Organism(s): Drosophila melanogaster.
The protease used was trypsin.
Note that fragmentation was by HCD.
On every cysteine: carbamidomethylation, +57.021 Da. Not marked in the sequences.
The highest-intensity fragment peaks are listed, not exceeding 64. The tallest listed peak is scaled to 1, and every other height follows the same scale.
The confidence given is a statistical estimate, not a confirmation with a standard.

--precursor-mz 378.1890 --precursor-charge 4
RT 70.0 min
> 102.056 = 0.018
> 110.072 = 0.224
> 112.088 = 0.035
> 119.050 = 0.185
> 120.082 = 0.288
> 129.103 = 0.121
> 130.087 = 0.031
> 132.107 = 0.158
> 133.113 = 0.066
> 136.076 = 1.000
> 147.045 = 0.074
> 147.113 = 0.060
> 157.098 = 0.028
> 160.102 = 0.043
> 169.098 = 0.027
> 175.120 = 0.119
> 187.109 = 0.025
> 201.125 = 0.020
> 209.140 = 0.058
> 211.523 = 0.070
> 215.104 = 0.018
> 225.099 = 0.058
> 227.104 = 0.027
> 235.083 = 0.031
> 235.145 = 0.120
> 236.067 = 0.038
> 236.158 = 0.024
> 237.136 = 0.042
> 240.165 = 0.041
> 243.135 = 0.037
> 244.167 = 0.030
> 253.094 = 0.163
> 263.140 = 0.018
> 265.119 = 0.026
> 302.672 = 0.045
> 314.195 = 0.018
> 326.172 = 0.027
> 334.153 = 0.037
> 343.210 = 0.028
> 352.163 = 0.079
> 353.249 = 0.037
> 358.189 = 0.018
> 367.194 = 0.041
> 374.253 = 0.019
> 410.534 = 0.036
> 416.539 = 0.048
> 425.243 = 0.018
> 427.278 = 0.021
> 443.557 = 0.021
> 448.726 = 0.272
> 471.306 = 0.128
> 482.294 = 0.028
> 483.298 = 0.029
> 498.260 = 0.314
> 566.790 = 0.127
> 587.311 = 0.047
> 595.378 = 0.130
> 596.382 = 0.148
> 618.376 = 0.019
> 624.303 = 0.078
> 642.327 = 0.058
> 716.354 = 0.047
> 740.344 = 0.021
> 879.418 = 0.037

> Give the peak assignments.
175.120 y1
302.672 y4 2+
367.194 y5 2+
448.726 y6 2+
498.260 y7 2+
566.790 y8 2+
624.303 y9 2+
416.539 y9 3+
263.140 b2
314.195 y2-NH3
427.278 y3-NH3
587.311 y4-NH3
716.354 y5-NH3
358.189 y5-H2O 2+
879.418 y6-NH3
235.145 a2
187.109 internal VD-CO
209.140 internal HV-CO
215.104 internal VD
225.099 internal DH-CO
237.136 internal HV
253.094 internal DH
352.163 internal VDH
102.056 imm E
110.072 imm H
112.088 imm R-NH3
136.076 imm Y

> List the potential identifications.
{"YVDHVYECLRR": "high, 99%"}

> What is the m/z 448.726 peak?
m/z 448.726 is assigned as y6 2+, that is, the last 6 residues (YECLRR), charge 2+.